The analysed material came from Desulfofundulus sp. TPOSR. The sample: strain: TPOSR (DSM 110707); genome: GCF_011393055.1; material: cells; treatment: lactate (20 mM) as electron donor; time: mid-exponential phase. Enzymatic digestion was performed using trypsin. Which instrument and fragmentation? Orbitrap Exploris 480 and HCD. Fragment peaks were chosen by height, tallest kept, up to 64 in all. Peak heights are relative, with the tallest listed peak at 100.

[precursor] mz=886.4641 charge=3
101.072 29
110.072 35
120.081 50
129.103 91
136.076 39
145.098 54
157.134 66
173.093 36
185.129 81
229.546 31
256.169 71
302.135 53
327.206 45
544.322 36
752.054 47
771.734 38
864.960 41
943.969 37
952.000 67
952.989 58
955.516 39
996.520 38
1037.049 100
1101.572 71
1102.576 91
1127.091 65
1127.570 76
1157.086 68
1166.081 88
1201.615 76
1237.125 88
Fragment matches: {"imm H": 110.072, "imm Y": 136.076, "a2": 157.134, "b2": 185.129, "b3": 256.169, "b4": 327.206, "y15 2+": 952.000, "y17 2+": 1037.049, "y18 2+": 1101.572, "y19-H2O 2+": 1157.086, "y19 2+": 1166.081, "y20 2+": 1201.615, "y21 2+": 1237.125}
Leading candidate: ALAAQ(+0.98)EGISELTEEHWKVVNYLR
ID confidence: probable
Competing matches: nothing close
PTMs: deamidation on Q5
Calculated mass: 2656.3497 Da
Precursor mass error: +7.8 ppm
Matched intensity: 50%
Bond coverage: 6 of 22
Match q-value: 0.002
Protein: tRNA 2-thiouridine synthesizing protein E (SAMN02745219_00880, A0A1M6DA88)
Measured neutral mass: 2656.370 Da
Order not fixed by the main ion series: A1-L2, G7-I8, S9-R23